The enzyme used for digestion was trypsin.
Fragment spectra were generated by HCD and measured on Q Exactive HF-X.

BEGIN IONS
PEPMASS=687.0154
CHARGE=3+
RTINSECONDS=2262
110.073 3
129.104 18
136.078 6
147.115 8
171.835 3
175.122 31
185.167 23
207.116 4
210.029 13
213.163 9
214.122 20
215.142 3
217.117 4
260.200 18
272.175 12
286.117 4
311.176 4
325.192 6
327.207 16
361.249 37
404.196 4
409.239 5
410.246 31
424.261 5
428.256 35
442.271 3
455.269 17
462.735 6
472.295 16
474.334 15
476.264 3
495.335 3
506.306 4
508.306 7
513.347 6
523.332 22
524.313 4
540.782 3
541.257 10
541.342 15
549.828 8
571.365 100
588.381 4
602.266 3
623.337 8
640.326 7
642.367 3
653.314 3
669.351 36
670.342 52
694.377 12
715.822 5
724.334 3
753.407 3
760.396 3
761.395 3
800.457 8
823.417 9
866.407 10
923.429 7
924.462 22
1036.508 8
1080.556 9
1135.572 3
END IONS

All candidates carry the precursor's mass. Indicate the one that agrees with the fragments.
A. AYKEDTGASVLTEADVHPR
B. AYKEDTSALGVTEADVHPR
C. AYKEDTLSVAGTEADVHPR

Option: B; peptide: AYKEDTSALGVTEADVHPR.

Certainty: confident, 99%
Marked peaks: 110.07 -> Imm-H, 136.08 -> Imm-Y, 175.12 -> y1, 207.12 -> a2, 272.18 -> y2, 409.24 -> y3, 462.74 -> y8++, 508.31 -> y4, 540.78 -> y10++, 623.34 -> y5, 694.38 -> y6, 823.42 -> y7, 866.41 -> b8, 924.46 -> y8, 1036.51 -> b10, 1080.56 -> y10, 1135.57 -> b11